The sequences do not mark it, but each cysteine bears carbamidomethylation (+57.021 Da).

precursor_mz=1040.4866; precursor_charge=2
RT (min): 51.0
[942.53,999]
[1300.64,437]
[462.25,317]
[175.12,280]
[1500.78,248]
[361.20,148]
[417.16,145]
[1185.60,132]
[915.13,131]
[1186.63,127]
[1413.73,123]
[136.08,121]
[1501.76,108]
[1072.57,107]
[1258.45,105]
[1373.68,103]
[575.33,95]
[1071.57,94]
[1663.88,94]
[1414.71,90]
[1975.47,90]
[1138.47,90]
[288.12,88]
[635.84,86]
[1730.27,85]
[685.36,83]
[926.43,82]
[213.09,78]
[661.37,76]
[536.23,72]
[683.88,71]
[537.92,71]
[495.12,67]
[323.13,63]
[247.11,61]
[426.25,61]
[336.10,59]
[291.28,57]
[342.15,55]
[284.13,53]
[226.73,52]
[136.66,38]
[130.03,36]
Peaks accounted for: 175.12 y1; 361.20 y2; 462.25 y3; 575.33 y4; 942.53 y8; 1071.57 y9; 1185.60 y10; 1300.64 y11; 1413.73 y12; 1500.78 y13; 417.16 b4; 1138.47 b10; 213.09 b2-H2O; 284.13 b3-H2O; 288.12 internal TAD; 136.08 immonium Y; 1072.57 y9 isotope
ID: [Acetyl]-STADYSLDNEPAQALTWR 99%
Modifications: acetylation on the N-terminus
Elemental formula: C90H134N24O33
Monoisotopic mass: 2078.9545 Da
Organism: Homo sapiens
Order not shown by the fragments: S1-D4, P11-A14

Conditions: The sample originates from Homo sapiens. Protein cleavage by trypsin. Acquired with HCD fragmentation.